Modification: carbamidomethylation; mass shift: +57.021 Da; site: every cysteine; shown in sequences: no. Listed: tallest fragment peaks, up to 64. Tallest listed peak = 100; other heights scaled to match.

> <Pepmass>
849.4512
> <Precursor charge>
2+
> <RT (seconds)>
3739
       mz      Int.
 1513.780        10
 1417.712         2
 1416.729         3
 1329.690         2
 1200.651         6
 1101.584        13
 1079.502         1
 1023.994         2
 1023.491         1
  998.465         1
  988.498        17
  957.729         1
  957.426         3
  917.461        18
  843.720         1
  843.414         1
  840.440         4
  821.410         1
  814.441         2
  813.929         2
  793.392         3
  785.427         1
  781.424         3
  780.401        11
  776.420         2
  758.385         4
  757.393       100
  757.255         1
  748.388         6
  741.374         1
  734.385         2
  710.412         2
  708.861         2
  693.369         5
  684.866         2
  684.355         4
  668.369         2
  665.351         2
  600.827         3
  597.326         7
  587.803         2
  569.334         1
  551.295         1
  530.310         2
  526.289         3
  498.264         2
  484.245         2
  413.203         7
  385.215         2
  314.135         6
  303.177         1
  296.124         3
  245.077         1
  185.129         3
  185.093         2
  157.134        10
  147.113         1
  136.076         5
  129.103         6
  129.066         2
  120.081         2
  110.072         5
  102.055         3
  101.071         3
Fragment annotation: 303.177 = y_2, 530.310 = y_4, 693.369 = y_5, 780.401 = y_6, 917.461 = y_7, 988.498 = y_8, 1101.584 = y_9, 551.295 = y_9++, 1200.651 = y_10, 600.827 = y_10++, 1329.690 = y_11, 665.351 = y_11++, 1416.729 = y_12, 708.861 = y_12++, 1513.780 = y_13, 757.393 = y_13++, 813.929 = y_14++, 185.129 = b_2, 597.326 = b_6, 710.412 = b_7, 776.420 = b_14++, 129.066 = y_1-H2O, 748.388 = y_13-H2O++, 157.134 = a_2, 569.334 = a_6, 185.093 = internal PS, 296.124 = internal PSE-H2O, 314.135 = internal PSE, 413.203 = internal PSEV, 526.289 = internal PSEVL, 101.071 = imm. Q, 102.055 = imm. E, 110.072 = imm. H, 136.076 = imm. Y
Peptide matches:
- AIPSEVLAHSYNLRQ: very strong
Modifications: none
Precursor error: -1.1 ppm
Intensity explained: 81%
Cleavages seen: 13 of 14
Cleavage: one end was not made by the enzyme
Order taken from the database: N12-L13

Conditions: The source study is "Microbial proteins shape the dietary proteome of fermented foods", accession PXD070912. Experimental condition: material: tempeh; extract: SDS lysate, S-Trap tryptic peptides. Digestion enzyme: trypsin. Fragmentation was carried out by HCD, with Orbitrap Exploris 480 as the instrument.